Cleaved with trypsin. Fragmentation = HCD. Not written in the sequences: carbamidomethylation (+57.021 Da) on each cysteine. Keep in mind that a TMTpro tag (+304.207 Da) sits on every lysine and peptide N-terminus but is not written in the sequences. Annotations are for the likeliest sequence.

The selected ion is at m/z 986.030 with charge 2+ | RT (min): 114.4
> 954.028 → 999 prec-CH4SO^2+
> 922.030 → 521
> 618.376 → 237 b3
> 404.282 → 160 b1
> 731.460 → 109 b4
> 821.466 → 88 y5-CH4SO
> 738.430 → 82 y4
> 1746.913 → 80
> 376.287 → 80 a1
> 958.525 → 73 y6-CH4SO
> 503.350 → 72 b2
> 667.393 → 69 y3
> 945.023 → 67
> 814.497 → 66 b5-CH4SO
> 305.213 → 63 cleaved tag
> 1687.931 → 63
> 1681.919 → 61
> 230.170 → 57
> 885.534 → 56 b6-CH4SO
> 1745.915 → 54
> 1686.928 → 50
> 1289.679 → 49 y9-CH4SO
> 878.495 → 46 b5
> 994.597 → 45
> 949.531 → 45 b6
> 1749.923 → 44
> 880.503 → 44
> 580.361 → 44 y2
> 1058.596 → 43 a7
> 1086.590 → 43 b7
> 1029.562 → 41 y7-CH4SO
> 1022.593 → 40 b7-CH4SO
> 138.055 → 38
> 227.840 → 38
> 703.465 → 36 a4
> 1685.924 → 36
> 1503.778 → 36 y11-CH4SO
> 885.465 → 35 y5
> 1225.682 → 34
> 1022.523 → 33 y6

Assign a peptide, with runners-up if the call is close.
{"VVDLM[Oxidation]AHM[Oxidation]ASKE": 0.99}

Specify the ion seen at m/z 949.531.
m/z 949.531: b6, the first 6 residues (VVDLMA), charge 1+.

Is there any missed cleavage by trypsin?
1 found, after K11.

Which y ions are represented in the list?
y2, y3, y4, y5 and y6.